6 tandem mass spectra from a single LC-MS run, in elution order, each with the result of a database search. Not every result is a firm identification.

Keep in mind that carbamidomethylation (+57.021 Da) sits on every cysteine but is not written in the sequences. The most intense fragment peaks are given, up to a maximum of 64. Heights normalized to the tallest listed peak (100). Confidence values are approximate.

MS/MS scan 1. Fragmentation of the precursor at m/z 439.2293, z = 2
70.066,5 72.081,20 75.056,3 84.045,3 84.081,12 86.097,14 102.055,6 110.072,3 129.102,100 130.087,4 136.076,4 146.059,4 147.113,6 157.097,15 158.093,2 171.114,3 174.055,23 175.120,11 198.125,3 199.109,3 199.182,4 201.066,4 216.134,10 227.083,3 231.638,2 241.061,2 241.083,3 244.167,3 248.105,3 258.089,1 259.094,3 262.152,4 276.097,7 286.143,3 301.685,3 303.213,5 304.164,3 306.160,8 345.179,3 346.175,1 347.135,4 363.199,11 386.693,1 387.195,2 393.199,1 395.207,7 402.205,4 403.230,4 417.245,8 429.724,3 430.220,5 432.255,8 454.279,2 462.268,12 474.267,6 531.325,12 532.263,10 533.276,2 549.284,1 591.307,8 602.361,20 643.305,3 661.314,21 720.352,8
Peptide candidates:
* GW[+31.9898]AVERK - 90%
Fragment annotation:
72.081: Imm-V
84.045: Imm-E-18
84.081: Imm-K-17
102.055: Imm-E
129.102: y1-18
130.087: y1-17
147.113: y1
248.105: a2
258.089: b2-18
276.097: b2
301.685: y5^2
303.213: y2
347.135: b3
402.205: y6-17^2
430.220: precursor-18^2
432.255: y3
531.325: y4
602.361: y5

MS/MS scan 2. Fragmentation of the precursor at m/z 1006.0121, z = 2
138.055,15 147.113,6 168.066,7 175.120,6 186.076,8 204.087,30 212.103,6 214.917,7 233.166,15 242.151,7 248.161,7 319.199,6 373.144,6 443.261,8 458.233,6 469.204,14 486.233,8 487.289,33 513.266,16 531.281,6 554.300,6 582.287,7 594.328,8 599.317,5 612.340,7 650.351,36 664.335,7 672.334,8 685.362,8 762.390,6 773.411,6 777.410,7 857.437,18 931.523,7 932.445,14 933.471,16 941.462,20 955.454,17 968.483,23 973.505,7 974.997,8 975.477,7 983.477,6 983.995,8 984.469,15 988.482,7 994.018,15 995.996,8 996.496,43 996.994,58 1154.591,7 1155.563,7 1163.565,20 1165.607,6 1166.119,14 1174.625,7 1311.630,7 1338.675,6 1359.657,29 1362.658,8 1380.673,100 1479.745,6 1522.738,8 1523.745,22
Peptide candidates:
* STLQTVPESVPADHVTNSK at M+1 - 85%
Fragment annotation:
147.113: y1
513.266: b5-18
531.281: b5
612.340: b6-18
685.362: y6
932.445: b18^2
968.483: y9
996.496: precursor-18^2
996.994: precursor-17^2
1154.591: y11
1362.658: y13-18
1380.673: y13
1479.745: y14

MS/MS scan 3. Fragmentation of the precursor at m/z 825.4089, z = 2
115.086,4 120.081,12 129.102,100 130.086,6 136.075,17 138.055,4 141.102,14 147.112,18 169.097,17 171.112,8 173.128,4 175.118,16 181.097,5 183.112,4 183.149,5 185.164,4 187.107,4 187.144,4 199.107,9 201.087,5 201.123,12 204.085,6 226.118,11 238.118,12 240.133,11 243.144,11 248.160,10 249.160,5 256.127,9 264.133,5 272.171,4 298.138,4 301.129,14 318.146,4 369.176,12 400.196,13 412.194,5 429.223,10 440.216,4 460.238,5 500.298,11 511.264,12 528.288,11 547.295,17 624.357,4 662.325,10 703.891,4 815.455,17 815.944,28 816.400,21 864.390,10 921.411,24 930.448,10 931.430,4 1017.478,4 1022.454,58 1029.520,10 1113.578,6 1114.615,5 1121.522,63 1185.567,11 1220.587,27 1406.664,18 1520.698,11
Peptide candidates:
* KNWVVTGSDDMQIR at M+1 - 99%
Fragment annotation:
173.128: internal VT-28
175.118: y1
183.112: internal VT-18
201.123: internal VT
226.118: b2-17
243.144: b2
301.129: internal NW
400.196: internal NWV
412.194: b3-17
429.223: b3
500.298: a4
511.264: b4-17
528.288: b4
547.295: y4
662.325: y5
816.400: precursor-17^2
864.390: y7
921.411: y8
1022.454: y9
1121.522: y10
1220.587: y11
1406.664: y12
1520.698: y13

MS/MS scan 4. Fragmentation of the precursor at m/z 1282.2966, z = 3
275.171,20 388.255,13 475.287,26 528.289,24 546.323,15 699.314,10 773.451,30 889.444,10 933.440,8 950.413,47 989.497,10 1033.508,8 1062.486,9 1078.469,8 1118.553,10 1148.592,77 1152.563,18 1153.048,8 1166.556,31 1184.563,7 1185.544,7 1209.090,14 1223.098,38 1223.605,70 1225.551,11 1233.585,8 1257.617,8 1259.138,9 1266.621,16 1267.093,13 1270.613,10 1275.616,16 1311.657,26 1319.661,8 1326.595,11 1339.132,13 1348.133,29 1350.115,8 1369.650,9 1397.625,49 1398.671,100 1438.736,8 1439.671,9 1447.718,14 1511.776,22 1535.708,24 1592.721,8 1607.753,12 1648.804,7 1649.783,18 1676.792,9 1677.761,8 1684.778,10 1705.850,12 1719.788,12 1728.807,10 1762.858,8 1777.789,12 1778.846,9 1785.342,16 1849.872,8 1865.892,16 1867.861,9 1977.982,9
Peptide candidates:
* KRQDCFDQFTAPLGLTVCGHISYPYDNLASIQK at M+2 - 99%
Fragment annotation:
275.171: y2
388.255: y3
475.287: y4
528.289: b4
546.323: y5
699.314: b11^2
773.451: y7
889.444: b15^2
933.440: y16^2
950.413: b7
989.497: b17^2
1033.508: y18^2
1078.469: b8
1118.553: y20^2
1148.592: y10
1166.556: b20^2
1223.098: b21^2
1223.605: y22^2
1225.551: b9
1257.617: b22-18^2
1259.138: y23^2
1266.621: b22^2
1275.616: precursor-18^3
1311.657: y11
1326.595: b10
1339.132: b23-18^2
1348.133: b23^2
1397.625: b11
1398.671: y12
1438.736: y26-17^2
1511.776: y13
1535.708: b26^2
1592.721: b27^2
1607.753: b13
1648.804: y14
1649.783: y29-17^2
1684.778: b29^2
1705.850: y15
1719.788: b30-17^2
1865.892: y16
1977.982: b17

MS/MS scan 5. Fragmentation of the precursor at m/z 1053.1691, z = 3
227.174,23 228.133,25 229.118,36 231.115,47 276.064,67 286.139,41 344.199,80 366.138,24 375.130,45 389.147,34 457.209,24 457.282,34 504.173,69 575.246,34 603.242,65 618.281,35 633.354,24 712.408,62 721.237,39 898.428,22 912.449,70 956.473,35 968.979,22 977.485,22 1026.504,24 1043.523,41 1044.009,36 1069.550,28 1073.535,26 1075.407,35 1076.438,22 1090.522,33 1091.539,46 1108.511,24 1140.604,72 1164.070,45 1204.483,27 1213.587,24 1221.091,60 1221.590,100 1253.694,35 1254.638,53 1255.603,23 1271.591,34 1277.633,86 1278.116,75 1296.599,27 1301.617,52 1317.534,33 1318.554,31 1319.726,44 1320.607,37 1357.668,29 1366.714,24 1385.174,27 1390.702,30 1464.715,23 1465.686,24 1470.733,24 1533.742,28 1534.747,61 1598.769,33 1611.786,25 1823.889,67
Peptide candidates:
* DICDVINFENLPDATGKYDQMSELLQK at M+1 - 55%
* DICDVIN[+0.9840]FENLPDATGKYDQMSELLQK - 30%
Fragment annotation (top candidate):
229.118: b2
375.130: internal CDV
389.147: b3
504.173: b4
575.246: a5
603.242: b5
912.449: y16^2
968.979: y17^2
1073.535: y9-18
1090.522: y19^2
1091.539: y9
1164.070: y20^2
1221.091: y21^2
1221.590: y21^2 iso1
1277.633: y22^2
1464.715: y25^2
1611.786: y14
1823.889: y16

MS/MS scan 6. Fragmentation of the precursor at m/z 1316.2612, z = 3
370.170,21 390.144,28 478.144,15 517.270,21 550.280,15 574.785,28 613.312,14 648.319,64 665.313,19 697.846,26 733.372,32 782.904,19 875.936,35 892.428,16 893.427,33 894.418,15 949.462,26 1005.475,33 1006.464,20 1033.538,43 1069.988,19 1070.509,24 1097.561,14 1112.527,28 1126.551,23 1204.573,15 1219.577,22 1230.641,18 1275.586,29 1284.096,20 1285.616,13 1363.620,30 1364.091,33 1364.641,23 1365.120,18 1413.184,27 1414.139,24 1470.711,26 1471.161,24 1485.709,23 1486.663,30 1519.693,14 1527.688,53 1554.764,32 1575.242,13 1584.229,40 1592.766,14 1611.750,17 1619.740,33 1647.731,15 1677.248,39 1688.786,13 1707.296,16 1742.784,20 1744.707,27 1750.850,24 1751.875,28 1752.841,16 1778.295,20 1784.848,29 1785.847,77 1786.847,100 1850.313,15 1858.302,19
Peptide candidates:
* TQCAMDALNDVCQWLESGDGEVAVFDATNSTVERR at M+2 - 99%
Fragment annotation:
390.144: b3
478.144: internal CAMD
517.270: y9^2
574.785: y10^2
648.319: y11^2
697.846: y12^2
733.372: y13^2
782.904: y14^2
875.936: y16^2
1005.475: y19^2
1033.538: y9
1069.988: y20^2
1126.551: y21^2
1219.577: y22^2
1363.620: y24^2
1527.688: y27^2
1575.242: y28-18^2
1584.229: y28^2
1619.740: y29^2
1677.248: y30^2
1742.784: y31^2
1750.850: y16
1778.295: y32^2
1858.302: y33^2

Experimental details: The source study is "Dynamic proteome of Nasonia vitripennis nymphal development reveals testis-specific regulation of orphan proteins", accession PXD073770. Material from Nasonia vitripennis was analysed. Tissues crushed in liquid nitrogen, lysed in PBS with 0.1% SDS and protease inhibitors; 15 µg short-run SDS-PAGE, single band in-gel reduced, alkylated, trypsin-digested; label-free nanoLC-MS/MS on Q Exactive HF. The peptides come from proteins digested with trypsin. What were the spectra measured on? Q Exactive HF.